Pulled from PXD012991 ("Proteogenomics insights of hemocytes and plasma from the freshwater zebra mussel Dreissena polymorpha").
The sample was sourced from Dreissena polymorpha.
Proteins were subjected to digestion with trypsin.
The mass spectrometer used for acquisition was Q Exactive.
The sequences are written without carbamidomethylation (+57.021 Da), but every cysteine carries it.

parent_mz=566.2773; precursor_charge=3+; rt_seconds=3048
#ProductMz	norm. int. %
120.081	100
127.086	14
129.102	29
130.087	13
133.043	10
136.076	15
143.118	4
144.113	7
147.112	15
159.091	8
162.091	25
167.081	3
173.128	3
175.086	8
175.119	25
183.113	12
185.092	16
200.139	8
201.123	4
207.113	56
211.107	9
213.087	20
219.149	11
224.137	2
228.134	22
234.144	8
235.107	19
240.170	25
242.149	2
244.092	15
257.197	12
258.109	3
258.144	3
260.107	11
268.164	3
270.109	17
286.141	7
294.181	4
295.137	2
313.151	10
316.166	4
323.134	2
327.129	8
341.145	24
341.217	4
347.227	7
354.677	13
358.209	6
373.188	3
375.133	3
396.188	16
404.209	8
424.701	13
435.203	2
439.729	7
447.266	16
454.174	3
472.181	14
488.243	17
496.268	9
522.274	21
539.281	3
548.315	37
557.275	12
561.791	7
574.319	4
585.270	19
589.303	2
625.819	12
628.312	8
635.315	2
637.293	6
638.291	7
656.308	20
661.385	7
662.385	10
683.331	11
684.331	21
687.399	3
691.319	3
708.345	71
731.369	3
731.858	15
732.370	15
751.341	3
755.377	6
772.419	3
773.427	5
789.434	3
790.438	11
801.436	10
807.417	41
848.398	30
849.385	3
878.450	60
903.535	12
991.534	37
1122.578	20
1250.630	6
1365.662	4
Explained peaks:
  120.08 immonium F
  708.35 y6
  878.45 y8
  207.11 a2
  807.42 y7
  548.32 y5
  991.53 y9
  175.12 y1
  341.15 int. PDGA
  213.09 int. PD
  1122.58 y10
  235.11 b2
  585.27 int. PDGAML
  488.24 y14+++
  270.11 int. PDG
  447.27 y4
  185.09 int. SP
  244.09 int. DGA
  731.86 y14++
  354.68 y6++
  625.82 y12++
  260.11 int. VC
  683.33 y13++
  133.04 immonium C(cam)
  496.27 y9++
  404.21 y7++
  439.73 y8++
  561.79 y10++
  1250.63 y12
  316.17 int. AML
  1365.66 y13
  375.13 int. DGAM
  691.32 y6-NH3
  167.08 int. SP-H2O
  373.19 int. GAML
  224.14 y4++
Sequence: FSPDGAMLAVCTGSKR
Conf.: confident, 99%
Elemental formula: C71H117N21O23S2
Calculated monoisotopic mass: 1695.8073 Da
Share of listed intensity explained: 56%
Organism: Dreissena polymorpha
Residues whose order the peaks leave open: F1-S2, G5-A6, G13-K15